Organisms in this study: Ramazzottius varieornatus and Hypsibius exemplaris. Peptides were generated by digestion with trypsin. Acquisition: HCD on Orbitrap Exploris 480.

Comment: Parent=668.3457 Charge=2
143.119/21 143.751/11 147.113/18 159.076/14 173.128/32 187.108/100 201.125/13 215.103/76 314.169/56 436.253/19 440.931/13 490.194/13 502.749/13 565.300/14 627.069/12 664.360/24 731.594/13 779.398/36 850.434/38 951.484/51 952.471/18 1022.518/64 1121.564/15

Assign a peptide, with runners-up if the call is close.
- DVVATADVEAAFK (confident)

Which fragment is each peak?
y(1) at 147.113, y(4) at 436.253, y(5) at 565.300, y(6) at 664.360, y(7) at 779.398, y(8) at 850.434, y(9) at 951.484, y(10) at 1022.518, y(11) at 1121.564, b(2) at 215.103, b(3) at 314.169, y(10)-H2O 2+ at 502.749, a(2) at 187.108

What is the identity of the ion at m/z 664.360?
m/z 664.360 is labelled y(6), which refers to the last 6 residues (VEAAFK), charge 1+.

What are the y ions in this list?
y1, y4, y5, y6, y7, y8, y9, y10 and y11.